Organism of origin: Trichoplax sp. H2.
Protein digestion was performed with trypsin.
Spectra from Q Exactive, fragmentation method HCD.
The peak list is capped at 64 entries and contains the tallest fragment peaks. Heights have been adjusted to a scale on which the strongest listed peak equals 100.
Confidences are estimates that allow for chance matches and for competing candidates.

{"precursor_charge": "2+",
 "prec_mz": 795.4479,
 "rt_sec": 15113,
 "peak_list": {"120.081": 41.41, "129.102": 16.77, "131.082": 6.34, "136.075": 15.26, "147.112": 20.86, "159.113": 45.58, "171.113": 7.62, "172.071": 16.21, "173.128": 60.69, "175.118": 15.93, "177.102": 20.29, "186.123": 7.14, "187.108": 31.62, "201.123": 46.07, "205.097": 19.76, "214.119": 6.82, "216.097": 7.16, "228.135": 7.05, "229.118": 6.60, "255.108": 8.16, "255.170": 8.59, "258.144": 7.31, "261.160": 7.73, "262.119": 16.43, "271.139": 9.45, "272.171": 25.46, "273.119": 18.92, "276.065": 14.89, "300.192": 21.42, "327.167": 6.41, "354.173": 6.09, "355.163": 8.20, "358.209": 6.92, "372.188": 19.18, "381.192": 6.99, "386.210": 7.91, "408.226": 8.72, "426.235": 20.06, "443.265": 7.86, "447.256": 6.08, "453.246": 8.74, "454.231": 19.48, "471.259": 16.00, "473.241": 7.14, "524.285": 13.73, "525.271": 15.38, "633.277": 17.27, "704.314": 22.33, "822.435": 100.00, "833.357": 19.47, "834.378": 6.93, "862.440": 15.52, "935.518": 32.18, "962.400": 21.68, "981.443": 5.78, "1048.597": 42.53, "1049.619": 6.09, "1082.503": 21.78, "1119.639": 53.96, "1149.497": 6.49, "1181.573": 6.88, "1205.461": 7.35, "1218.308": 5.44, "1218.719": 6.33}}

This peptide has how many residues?
Residues: 15.

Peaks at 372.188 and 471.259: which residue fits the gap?
A residue mass of 99.068, that of valine (V), matches the observed gap of 99.071.

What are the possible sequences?
SIGNVALLPINTSYK 99%

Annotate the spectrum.
129.102 -> y1-H2O, 136.075 -> imm Y, 147.112 -> y1, 171.113 -> int(IG), 172.071 -> int(GN), 173.128 -> a2, 186.123 -> int(NV-CO), 201.123 -> b2, 214.119 -> int(NV), 216.097 -> int(NT), 228.135 -> int(IN), 258.144 -> b3, 271.139 -> int(GNV), 354.173 -> b4-H2O, 355.163 -> b4-NH3, 372.188 -> b4, 426.235 -> int(PINT), 453.246 -> b5-H2O, 454.231 -> b5-NH3, 471.259 -> b5, 524.285 -> b6-H2O, 525.271 -> b6-NH3, 822.435 -> y7, 935.518 -> y8, 1048.597 -> y9, 1119.639 -> y10, 1218.719 -> y11
Looks chimeric with: SVIFLDDC[Carbamidomethyl]VGQSVEEAC[Carbamidomethyl]SNPR (3+), giving 175.118 -> y1, 187.108 -> b2, 272.171 -> y2, 300.192 -> b3, 447.256 -> b4, 633.277 -> y5, 704.314 -> y6, 833.357 -> y7, 962.400 -> y8